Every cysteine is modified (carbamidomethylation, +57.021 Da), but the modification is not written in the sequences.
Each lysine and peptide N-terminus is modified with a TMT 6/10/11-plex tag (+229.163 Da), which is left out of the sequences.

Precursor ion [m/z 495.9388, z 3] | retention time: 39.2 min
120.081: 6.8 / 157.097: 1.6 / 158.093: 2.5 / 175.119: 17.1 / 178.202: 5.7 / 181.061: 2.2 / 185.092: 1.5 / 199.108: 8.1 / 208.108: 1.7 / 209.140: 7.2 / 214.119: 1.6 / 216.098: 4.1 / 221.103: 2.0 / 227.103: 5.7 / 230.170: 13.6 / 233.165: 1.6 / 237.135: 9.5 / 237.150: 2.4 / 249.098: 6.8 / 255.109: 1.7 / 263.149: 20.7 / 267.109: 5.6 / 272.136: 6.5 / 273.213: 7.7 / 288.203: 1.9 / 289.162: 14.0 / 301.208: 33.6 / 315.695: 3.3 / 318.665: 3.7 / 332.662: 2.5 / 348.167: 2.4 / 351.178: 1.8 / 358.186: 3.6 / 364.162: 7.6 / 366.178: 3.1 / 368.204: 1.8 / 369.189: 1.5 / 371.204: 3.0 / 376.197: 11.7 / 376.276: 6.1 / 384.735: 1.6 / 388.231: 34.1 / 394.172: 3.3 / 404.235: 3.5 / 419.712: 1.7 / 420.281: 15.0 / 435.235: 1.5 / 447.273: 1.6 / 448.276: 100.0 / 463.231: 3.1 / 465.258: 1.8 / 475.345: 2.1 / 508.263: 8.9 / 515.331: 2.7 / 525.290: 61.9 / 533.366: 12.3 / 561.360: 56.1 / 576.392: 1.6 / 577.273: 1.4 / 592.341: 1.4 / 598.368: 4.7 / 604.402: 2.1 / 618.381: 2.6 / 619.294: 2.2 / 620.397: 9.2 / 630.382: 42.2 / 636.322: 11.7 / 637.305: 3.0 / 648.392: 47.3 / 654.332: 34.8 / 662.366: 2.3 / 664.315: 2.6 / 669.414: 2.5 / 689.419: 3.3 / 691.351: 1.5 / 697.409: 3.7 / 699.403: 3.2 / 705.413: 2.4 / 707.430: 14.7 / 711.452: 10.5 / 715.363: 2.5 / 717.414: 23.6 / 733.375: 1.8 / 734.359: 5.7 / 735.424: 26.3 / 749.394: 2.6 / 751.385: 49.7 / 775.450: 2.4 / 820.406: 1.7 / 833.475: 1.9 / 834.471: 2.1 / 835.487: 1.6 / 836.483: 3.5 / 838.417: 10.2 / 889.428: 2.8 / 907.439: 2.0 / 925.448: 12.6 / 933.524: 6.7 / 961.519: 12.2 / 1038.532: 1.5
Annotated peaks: {"y1": 175.119, "y2": 289.162, "y3": 388.231, "y4": 525.290, "y4++": 263.149, "y5": 654.332, "y6": 751.385, "y6++": 376.197, "y7": 838.417, "y7++": 419.712, "y8": 925.448, "y8++": 463.231, "y9": 1038.532, "b1": 301.208, "b2": 448.276, "b3": 561.360, "b4": 648.392, "b5": 735.424, "b7": 961.519, "y1-NH3": 158.093, "y2-NH3": 272.136, "y3-NH3": 371.204, "y4-NH3": 508.263, "y5-H2O": 636.322, "y5-NH3": 637.305, "y5-H2O++": 318.665, "y6-H2O": 733.375, "y6-NH3": 734.359, "y7-H2O": 820.406, "y8-H2O": 907.439, "b4-H2O": 630.382, "b5-H2O": 717.414, "a1": 273.213, "a2": 420.281, "a3": 533.366, "a4": 620.397, "a5": 707.430, "a7": 933.524, "int SP-CO": 157.097, "int SP": 185.092, "int PE-CO": 199.108, "int HV-CO": 209.140, "int VN": 214.119, "int PE": 227.103, "int HV": 237.135, "int EH-H2O": 249.098, "int EH": 267.109, "int EHV-H2O": 348.167, "int HVN": 351.178, "int PEH": 364.162, "int EHV": 366.178, "int PEHVN": 577.273, "immonium F": 120.081, "intact tag": 230.170}
Candidate: AFLSSPEHVNR
Reliability: almost certain, 99%
Molecular formula: C63[13C]4H105N18[15N]O19
Calculated monoisotopic mass: 1484.7939 Da
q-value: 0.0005
Residues whose order the peaks leave open: none

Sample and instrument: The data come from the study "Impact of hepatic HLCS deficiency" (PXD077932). Derived from Mus musculus. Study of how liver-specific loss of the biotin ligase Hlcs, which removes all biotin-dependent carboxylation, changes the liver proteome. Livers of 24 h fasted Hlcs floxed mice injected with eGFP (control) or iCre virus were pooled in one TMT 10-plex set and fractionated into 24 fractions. Sample details: run type: fraction series; material: liver; genotype: Hlcs floxed; time: 24 h fasted; tmt mix: eGFP-injected control and iCre-injected Hlcs liver knockout; fraction: 5. Proteolysis: trypsin. The mass spectrometer used was Orbitrap Fusion Lumos, with HCD as the fragmentation method.